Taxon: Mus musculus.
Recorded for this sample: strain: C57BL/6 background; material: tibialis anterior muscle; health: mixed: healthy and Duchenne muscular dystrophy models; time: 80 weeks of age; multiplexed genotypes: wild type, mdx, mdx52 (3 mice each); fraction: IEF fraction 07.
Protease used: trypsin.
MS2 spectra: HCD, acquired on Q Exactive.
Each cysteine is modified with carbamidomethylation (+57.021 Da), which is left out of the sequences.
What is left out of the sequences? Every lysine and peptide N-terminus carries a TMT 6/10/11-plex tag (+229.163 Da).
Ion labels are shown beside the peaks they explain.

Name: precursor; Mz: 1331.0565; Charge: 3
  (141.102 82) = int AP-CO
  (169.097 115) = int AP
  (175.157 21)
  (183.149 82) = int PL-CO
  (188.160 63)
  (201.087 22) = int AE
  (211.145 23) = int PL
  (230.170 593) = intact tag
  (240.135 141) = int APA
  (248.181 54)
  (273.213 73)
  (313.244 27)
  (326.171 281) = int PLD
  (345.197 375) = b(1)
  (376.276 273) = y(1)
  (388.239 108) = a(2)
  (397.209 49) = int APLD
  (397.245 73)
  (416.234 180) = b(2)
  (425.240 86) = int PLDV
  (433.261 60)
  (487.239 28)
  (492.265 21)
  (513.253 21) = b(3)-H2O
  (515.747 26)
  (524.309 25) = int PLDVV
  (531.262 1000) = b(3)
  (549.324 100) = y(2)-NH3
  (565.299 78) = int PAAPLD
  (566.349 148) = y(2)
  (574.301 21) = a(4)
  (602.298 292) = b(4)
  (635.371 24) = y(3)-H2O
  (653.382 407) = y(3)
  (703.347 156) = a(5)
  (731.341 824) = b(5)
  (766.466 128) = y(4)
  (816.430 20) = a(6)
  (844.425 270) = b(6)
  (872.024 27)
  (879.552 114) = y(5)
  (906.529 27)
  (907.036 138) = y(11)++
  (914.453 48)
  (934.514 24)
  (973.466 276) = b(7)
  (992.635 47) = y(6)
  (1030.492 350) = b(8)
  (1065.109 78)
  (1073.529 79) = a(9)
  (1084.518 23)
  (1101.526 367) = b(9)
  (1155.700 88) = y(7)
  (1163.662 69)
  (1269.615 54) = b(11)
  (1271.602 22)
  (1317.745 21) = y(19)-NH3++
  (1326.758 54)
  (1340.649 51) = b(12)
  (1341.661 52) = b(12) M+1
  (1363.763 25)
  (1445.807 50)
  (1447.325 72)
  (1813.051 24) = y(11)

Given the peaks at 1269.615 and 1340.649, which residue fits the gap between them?
It works out to 71.034, which fits alanine (A) (residue mass 71.037).

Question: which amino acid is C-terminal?
K, that is, lysine.

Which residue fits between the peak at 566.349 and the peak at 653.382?
For a gap of 87.033, the match is serine (S), with residue mass 87.032.

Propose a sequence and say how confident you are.
DADAEIEGAPAAPLDVVSLDANKDYIIISW(+3.99)K (high)

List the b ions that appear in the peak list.
b1, b2, b3, b4, b5, b6, b7, b8, b9, b11 and b12.

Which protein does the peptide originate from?
Myomesin-1 (Myom1, Q62234), residues 481 to 511.

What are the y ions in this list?
y1, y2, y3, y4, y5, y6, y7 and y11.

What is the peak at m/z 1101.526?
Peak m/z 1101.526 -> b(9): the first 9 residues (DADAEIEGA), charge 1+.